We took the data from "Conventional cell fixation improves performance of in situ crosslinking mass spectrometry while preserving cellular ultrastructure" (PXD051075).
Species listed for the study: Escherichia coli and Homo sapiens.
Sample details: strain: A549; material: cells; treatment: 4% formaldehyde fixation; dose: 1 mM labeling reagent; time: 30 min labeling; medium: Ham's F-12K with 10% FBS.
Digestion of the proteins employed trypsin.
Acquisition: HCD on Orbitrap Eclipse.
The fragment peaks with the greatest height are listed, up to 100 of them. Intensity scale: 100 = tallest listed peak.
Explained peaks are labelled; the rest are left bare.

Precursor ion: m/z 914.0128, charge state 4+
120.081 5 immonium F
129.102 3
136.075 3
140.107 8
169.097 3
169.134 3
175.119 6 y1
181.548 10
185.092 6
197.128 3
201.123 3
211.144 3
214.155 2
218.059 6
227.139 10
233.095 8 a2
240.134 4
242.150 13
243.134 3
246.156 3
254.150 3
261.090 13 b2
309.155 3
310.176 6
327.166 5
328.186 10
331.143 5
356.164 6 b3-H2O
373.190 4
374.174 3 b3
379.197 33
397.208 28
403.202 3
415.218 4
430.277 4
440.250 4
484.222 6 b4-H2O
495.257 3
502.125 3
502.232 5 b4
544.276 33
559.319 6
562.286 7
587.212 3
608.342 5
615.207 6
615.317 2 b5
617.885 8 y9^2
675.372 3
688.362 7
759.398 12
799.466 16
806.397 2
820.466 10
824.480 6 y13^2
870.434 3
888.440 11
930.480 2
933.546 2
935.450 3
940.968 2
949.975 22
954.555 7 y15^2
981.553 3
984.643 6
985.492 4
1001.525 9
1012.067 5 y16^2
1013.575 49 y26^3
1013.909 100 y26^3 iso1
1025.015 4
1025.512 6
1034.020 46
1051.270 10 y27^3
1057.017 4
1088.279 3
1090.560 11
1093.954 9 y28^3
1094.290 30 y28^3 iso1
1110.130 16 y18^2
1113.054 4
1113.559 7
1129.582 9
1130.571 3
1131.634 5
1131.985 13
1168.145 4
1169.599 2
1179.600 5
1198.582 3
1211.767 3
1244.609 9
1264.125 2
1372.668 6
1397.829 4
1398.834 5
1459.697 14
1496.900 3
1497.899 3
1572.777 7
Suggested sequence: EMIQLPGARPILDPVDFLGLQDK(prop)IK(prop)EVPRPR [35%]
Observed mass: 3652.022 Da